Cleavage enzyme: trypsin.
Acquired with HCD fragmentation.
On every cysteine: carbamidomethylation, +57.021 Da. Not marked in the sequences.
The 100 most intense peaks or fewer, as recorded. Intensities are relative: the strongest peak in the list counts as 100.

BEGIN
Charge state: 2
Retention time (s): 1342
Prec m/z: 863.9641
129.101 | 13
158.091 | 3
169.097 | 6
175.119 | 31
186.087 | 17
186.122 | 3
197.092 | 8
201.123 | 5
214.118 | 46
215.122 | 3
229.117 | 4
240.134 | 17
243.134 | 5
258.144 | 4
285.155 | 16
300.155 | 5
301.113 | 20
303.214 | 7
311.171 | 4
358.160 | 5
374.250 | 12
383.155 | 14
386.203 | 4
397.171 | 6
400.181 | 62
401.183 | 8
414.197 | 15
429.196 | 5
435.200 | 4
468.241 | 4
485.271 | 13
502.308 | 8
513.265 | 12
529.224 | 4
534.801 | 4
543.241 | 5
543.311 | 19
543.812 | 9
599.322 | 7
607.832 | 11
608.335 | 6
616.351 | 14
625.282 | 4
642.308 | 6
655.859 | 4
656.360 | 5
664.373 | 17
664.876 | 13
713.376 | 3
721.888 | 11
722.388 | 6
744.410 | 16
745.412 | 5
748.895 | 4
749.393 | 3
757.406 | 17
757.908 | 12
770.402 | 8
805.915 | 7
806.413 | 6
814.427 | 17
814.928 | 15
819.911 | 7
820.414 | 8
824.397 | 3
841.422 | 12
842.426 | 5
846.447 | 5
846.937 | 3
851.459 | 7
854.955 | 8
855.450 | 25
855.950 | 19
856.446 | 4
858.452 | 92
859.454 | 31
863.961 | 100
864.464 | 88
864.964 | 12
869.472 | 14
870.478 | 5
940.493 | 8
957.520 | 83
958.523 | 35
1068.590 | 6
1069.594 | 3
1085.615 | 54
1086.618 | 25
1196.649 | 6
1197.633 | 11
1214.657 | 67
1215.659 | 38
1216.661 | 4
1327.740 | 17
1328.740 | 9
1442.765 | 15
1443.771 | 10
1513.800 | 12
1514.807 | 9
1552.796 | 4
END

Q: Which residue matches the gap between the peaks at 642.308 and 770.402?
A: Observed 128.094, residue mass 128.095, matched to lysine (K).

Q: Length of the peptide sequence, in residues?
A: Number of residues: 15.

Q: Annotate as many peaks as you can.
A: {"158.091": "y1-NH3", "175.119": "y1", "186.087": "internal NA", "186.122": "a2", "197.092": "b2-NH3", "201.123": "internal DI-CO", "214.118": "b2", "215.122": "b2 13C", "229.117": "internal DI", "240.134": "internal EK-H2O", "243.134": "internal IE", "258.144": "internal EK", "285.155": "b3", "300.155": "internal ADI", "301.113": "internal NAD", "303.214": "y2", "358.160": "internal DIE", "374.250": "y3", "383.155": "b4-NH3", "400.181": "b4", "401.183": "b4 13C", "414.197": "internal NADI", "429.196": "internal ADIE", "485.271": "a5", "502.308": "y4", "513.265": "b5", "534.801": "y9-NH3^2+", "543.311": "y9^2+", "543.812": "y9^2+ 13C", "599.322": "y5-NH3", "607.832": "y10^2+", "608.335": "y10^2+ 13C", "616.351": "y5", "625.282": "b6-NH3", "642.308": "b6", "655.859": "y11-NH3^2+", "656.360": "y11-NH3^2+ 13C", "664.373": "y11^2+", "664.876": "y11^2+ 13C", "713.376": "y12-NH3^2+", "721.888": "y12^2+", "722.388": "y12^2+ 13C", "744.410": "y6", "745.412": "y6 13C", "748.895": "y13-NH3^2+", "749.393": "y13-NH3^2+ 13C", "757.406": "y13^2+", "757.908": "y13^2+ 13C", "770.402": "b7", "805.915": "y14-NH3^2+", "806.413": "y14-NH3^2+ 13C", "814.427": "y14^2+", "814.928": "y14^2+ 13C", "841.422": "y7-NH3", "842.426": "y7-NH3 13C", "851.459": "b8-H2O", "854.955": "p-H2O^2+", "855.450": "p-NH3^2+", "855.950": "p-NH3^2+ 13C", "856.446": "p-NH3^2+ 13C2", "858.452": "y7", "859.454": "y7 13C", "863.961": "p^2+", "864.464": "p^2+ 13C", "864.964": "p^2+ 13C2", "869.472": "b8", "870.478": "b8 13C", "940.493": "y8-NH3", "957.520": "y8", "958.523": "y8 13C", "1068.590": "y9-NH3", "1069.594": "y9-NH3 13C", "1085.615": "y9", "1086.618": "y9 13C", "1196.649": "y10-H2O", "1197.633": "y10-NH3", "1214.657": "y10", "1215.659": "y10 13C", "1216.661": "y10 13C2", "1327.740": "y11", "1328.740": "y11 13C", "1442.765": "y12", "1443.771": "y12 13C", "1513.800": "y13", "1514.807": "y13 13C", "1552.796": "b14"}

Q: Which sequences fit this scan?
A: VNADIEKVNQNQAKR (firm, 99%)

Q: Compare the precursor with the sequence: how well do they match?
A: Calculated m/z: 863.9634; error: +0.8 ppm.